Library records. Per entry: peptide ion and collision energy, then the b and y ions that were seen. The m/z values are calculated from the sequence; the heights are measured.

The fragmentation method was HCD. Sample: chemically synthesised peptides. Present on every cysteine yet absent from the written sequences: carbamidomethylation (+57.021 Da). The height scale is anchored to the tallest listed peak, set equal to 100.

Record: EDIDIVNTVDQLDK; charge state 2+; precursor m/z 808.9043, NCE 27
1372.7318	3 [y(12)]
1259.6478	32 [y(11)]
1144.6208	20 [y(10)]
1031.5367	100 [y(9)]
932.4683	89 [y(8)]
900.4309	2 [b(8)]
818.4254	22 [y(7)]
799.3832	3 [b(7)]
717.3777	14 [y(6)]
686.8696	2 [y(12)²⁺]
685.3403	11 [b(6)]
618.3093	22 [y(5)]
586.2719	28 [b(5)]
503.2824	9 [y(4)]
473.1878	55 [b(4)]
375.2238	7 [y(3)]
358.1609	11 [b(3)]
262.1397	10 [y(2)]
245.0768	28 [b(2)]
147.1128	4 [y(1)]

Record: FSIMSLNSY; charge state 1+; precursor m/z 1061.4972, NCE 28
880.4233	93 [b(8)]
827.3968	20 [y(7)]
793.3913	38 [b(7)]
679.3484	38 [b(6)]
583.2722	31 [y(5)]
479.2323	55 [b(4)]
383.1561	51 [y(3)]
348.1918	100 [b(3)]
269.1132	22 [y(2)]
235.1077	31 [b(2)]
182.0812	7 [y(1)]

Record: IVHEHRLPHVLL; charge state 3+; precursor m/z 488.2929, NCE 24
885.5054	1 [b(7)]
675.3937	14 [y(11)²⁺]
666.3884	21 [b(11)²⁺]
625.8594	58 [y(10)²⁺]
609.8464	76 [b(10)²⁺]
560.3121	100 [b(9)²⁺]
557.3300	8 [y(9)²⁺]
492.8087	6 [y(8)²⁺]
491.7827	2 [b(8)²⁺]
479.2613	14 [b(4)]
443.2563	2 [b(7)²⁺]
386.7143	1 [b(6)²⁺]
350.2187	4 [b(3)]
245.1860	21 [y(2)]
213.1598	13 [b(2)]
132.1019	16 [y(1)]